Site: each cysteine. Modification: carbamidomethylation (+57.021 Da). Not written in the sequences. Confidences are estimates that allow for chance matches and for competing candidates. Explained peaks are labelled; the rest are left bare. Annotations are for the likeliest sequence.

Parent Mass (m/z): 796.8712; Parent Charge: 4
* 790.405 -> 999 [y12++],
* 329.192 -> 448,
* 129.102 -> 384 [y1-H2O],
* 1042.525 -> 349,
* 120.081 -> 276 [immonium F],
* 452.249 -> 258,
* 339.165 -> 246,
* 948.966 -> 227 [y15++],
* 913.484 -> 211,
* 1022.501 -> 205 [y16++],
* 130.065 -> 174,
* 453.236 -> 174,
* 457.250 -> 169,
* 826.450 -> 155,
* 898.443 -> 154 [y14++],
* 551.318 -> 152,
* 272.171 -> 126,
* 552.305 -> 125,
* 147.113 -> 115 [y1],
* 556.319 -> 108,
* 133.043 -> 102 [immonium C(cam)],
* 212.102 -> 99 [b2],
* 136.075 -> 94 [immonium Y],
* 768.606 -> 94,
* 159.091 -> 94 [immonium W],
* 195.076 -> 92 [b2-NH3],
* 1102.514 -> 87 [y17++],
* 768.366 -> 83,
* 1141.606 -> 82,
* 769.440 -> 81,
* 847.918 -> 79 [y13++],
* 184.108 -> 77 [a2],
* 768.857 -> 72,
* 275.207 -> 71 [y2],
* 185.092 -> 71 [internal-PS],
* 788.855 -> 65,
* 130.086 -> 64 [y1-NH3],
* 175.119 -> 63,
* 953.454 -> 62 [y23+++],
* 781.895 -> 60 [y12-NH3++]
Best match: NPDADKGPWCFTTDPSVRWEYCNLKK
Estimated probability: 90%
Molecular formula: C141H206N38O43S2 | Theoretical neutral mass: 3183.4542 Da | Share of listed intensity explained: 51% | Protein: Plasminogen (PLG, P00747) | Position in protein: 428-453 | Precursor neutral mass: 3183.456 Da

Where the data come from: The analysed material came from Homo sapiens. Recorded for this sample: material: ejaculated spermatozoa. Proteins were cut into peptides with trypsin. Frag. method: HCD.